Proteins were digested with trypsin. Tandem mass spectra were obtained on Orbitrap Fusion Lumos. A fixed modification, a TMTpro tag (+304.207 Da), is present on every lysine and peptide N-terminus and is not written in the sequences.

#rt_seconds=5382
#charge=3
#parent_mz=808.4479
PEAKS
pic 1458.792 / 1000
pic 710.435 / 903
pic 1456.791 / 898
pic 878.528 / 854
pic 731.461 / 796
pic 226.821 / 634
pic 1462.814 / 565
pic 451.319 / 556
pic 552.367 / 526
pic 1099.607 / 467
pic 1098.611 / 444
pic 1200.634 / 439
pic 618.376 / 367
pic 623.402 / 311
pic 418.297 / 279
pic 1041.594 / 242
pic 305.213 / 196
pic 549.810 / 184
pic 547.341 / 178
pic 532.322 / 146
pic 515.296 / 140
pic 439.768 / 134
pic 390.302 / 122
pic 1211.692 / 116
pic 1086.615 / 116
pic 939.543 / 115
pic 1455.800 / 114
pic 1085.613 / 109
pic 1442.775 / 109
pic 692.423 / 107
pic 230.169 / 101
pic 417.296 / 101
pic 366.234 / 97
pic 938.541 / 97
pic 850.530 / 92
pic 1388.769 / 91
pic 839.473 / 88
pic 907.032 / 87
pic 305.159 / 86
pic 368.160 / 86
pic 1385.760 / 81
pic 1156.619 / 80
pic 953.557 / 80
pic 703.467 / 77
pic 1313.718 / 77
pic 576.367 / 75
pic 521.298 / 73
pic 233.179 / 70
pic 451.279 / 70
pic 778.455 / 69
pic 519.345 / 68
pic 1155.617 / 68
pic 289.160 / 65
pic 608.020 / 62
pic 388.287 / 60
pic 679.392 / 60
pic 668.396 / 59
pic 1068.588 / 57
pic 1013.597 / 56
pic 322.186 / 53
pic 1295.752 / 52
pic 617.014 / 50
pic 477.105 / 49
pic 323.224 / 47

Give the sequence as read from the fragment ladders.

The neutral mass of the precursor (m/z 808.4479, 3+) is 2422.322 Da.

y series, C-terminal end first, starting from the mass of water plus a proton (19.018):
y1 451.319: +432.301 = K(+304.21)
y2 552.367: +101.048 = T
y3 623.402: +71.035 = A
y4 710.435: +87.033 = S
y? 953.557: +243.122 = maybe R + S; order not shown
y? 1068.588: +115.031 = D
y? 1155.617: +87.029 = S
Delta mass, final y ion to intact peptide (MH+): 1267.71 = an unassigned stretch

b ions in order from the N-terminus, measured from a proton (1.007):
b1 418.297: +417.290 = L/I with the terminal +304.21
b2 547.341: +129.044 = E
b3 618.376: +71.035 = A
b4 731.461: +113.085 = L/I
b5 878.528: +147.067 = F
b6 1041.594: +163.066 = Y
b7 1098.611: +57.017 = G
b8 1211.692: +113.081 = L/I

Across the two ladders, b 1211.692 to the complement of y 1155.617: 57.03 = G

The steps fix LEALFYGLGSD[243.122]SATK, where a mass stands for residues that they leave open. Each L may be isoleucine.

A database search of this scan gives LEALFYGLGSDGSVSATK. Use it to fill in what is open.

243.122 Da is GSV, whose residues add up to 243.122.
Whole peptide: calculated 2422.324 Da, measured 2422.322.

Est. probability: 0.99
Assignments: 710.435 is y_4, 878.528 is b_5, 731.461 is b_4, 451.319 is y_1, 552.367 is y_2, 1099.607 is b_7 13C, 1098.611 is b_7, 618.376 is b_3, 623.402 is y_3, 418.297 is b_1, 1041.594 is b_6, 305.213 is whole tag, 547.341 is b_2, 439.768 is y_6-18^2, 390.302 is a_1, 1211.692 is b_8, 692.423 is y_4-18, 850.530 is a_5, 368.160 is internal FYG, 1156.619 is y_9 13C, 953.557 is y_7, 703.467 is a_4, 519.345 is a_2, 1155.617 is y_9, 1068.588 is y_8, 1013.597 is a_6